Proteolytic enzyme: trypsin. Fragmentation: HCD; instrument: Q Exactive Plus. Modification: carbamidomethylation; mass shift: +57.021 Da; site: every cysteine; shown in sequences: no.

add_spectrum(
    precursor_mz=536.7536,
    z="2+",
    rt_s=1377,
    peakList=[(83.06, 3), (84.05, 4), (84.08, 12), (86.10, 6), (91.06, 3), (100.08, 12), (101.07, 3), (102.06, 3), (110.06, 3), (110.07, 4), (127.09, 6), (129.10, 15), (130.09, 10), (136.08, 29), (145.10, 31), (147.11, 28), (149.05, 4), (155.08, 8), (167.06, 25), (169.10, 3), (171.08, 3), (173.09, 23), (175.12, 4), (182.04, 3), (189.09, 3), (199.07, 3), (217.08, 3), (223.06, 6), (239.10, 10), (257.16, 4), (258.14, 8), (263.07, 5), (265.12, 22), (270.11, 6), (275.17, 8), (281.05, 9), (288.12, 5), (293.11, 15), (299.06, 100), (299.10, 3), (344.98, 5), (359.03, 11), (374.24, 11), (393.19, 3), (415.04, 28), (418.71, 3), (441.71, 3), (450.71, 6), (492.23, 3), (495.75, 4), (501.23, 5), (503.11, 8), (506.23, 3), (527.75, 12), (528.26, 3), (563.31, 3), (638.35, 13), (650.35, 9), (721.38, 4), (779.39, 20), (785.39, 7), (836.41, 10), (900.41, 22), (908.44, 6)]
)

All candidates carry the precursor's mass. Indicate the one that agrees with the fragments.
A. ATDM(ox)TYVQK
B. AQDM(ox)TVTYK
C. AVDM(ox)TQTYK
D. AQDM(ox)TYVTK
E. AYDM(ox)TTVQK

A. Number of matched b and y ions: 11 for A, 2 for B, 2 for C, 2 for D and 4 for E.

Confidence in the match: 99%
Fragment matches:
- Imm-Q-NH3, 84.05
- Imm-K-NH3, 84.08
- Imm-Q, 101.07
- y(1)-H2O, 129.10
- y(1)-NH3, 130.09
- Imm-Y, 136.08
- a(2), 145.10
- y(1), 147.11
- b(2)-H2O, 155.08
- b(2), 173.09
- y(2)-H2O, 257.16
- y(2)-NH3, 258.14
- b(3)-H2O, 270.11
- y(2), 275.17
- b(3), 288.12
- y(3), 374.24
- y(6)^2+, 393.19
- y(7)-CH4SO^2+, 418.71
- y(7)-H2O^2+, 441.71
- y(7)^2+, 450.71
- y(8)-H2O^2+, 492.23
- y(8)^2+, 501.23
- precursor-H2O^2+, 527.75
- y(5), 638.35
- y(6)-CH4SO, 721.38
- y(6), 785.39
- y(7)-CH4SO, 836.41
- y(7), 900.41